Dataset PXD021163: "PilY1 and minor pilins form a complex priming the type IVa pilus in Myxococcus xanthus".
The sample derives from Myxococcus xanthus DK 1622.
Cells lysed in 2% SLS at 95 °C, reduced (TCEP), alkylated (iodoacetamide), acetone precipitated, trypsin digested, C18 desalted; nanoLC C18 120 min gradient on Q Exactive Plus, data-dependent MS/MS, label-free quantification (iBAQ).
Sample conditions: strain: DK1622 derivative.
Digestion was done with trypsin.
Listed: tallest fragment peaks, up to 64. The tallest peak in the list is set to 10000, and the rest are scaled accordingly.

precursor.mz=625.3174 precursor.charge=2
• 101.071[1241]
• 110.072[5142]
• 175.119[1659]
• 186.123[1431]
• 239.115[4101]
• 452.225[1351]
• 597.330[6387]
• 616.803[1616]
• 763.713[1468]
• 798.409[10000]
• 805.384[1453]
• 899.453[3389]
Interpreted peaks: 798.41 (y7), 110.07 (immonium H), 239.12 (internal-HT), 899.45 (y8), 175.12 (y1), 616.80 (prec-NH3++), 186.12 (a2), 452.23 (b4), 101.07 (immonium Q)
What it could be: {"NVHTPPETQAR": "90%"}
Formula: C52H84N18O18
Monoisotopic mass: 1248.6211 Da
Bond coverage: 3 of 10
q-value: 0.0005
Protein: Polyketide synthase (mchA, Q1D518)
Species: Myxococcus xanthus
Order not fixed by the main ion series: N1-H3, P5-A10